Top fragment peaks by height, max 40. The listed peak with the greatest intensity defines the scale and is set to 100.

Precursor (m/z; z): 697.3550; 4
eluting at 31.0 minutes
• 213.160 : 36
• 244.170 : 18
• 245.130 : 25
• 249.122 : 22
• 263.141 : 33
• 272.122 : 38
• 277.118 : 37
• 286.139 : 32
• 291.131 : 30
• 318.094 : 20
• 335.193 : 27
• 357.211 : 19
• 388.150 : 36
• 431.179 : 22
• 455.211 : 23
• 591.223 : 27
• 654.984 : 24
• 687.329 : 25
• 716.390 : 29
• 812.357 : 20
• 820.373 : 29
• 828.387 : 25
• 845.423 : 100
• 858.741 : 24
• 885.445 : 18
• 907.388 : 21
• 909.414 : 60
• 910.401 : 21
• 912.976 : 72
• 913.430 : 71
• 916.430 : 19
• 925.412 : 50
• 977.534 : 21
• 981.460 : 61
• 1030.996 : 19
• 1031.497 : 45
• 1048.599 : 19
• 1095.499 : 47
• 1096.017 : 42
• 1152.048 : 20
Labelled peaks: {"716.39": "y6", "845.42": "y7", "687.33": "y11^2", "820.37": "y13^2", "981.46": "y16^2", "1031.00": "y17^2", "1095.50": "y18^2", "1152.05": "y19^2", "858.74": "y22^3", "213.16": "b2", "828.39": "y7-NH3", "1096.02": "b19-NH3^2", "272.12": "GDV internal", "286.14": "LGD internal", "1031.50": "y17^2 iso1"}
Peptide matches: {"VLGDVIEVHGKHEERQDEHGFISR": "90%"}
Mods: none; Formula: C120H188N38O39; Monoisotopic mass: 2785.3896 Da; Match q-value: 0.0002; Source protein: Alpha-crystallin B chain (Cryab, P23927); Residues: 93-116; Organism: Mus musculus; Observed mass: 2785.391 Da

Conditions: The sample analysed here came from Mus musculus. Experimental condition: strain: C57BL/6J; material: retina; extract: global proteome (no glycan enrichment). The sample was digested using trypsin. Fragmentation by HCD; spectra measured on LTQ Orbitrap Velos.